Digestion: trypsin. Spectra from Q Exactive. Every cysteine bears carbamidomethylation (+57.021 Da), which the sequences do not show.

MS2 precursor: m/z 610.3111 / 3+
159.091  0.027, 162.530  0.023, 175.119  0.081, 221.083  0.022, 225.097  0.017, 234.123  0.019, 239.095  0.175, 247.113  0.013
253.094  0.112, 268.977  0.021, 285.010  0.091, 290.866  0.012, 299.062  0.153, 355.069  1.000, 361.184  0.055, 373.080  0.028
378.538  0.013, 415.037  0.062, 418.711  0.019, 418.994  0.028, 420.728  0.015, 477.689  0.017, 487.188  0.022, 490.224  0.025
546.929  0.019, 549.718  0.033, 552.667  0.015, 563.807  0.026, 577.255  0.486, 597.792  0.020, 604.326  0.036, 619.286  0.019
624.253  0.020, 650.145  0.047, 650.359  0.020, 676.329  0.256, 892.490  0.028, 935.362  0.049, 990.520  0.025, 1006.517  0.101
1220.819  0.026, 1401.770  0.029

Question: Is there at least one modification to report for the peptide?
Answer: No.

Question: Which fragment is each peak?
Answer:
175.119  y1
361.184  y3
490.224  y4
577.255  y5
650.359  b6
676.329  y6
892.490  b8
1006.517  b9

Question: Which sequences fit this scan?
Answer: DKLHGVLENFVSEADR
Chance of being right: 0.99

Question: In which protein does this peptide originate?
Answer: Heat shock 70 kDa protein 4-like (LOC113063843, A0A6P6M002, Carassius auratus), residues 633 to 648; it is shared, with other genes numbering 1.